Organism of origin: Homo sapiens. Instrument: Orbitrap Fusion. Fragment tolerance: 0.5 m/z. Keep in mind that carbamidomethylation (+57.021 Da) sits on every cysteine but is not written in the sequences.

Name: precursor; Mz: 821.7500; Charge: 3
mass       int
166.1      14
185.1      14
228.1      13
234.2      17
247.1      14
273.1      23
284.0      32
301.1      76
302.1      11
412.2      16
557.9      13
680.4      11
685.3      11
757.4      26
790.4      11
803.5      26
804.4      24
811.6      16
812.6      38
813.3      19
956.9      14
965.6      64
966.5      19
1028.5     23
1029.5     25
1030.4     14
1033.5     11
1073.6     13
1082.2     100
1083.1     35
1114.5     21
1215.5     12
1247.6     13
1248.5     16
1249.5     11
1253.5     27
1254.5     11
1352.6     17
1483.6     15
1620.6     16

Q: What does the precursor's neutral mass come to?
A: By the relation M = (m/z − 1.00728) × 3, M is 2462.228 Da.

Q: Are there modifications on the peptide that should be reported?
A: Yes, this peptide carries a heavy SILAC label on K4 and a heavy SILAC label on R21.

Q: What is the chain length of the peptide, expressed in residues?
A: It has 21 residues.

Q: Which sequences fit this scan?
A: YHPK[+8.0142]PVLHMVSSEQHSADLNR[+10.0083]
Reliability: 0.99

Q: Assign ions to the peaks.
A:
y19 2+: 1082.2
b2: 301.1
y17 2+: 965.6
b14-H2O 2+: 812.6
y11: 1253.5
b13 2+: 757.4
a2: 273.1
y12: 1352.6
y3: 412.2
y14: 1620.6
y13: 1483.6
y1: 185.1
y17-NH3 2+ or y17-H2O 2+: 956.9
y11 iso1: 1254.5
y6: 685.3
y18 2+: 1033.5

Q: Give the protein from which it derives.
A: Tyrosine-protein phosphatase non-receptor type 12 (PTPN12, Q05209), residues 387 to 407.

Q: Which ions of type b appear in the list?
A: b2 and b13.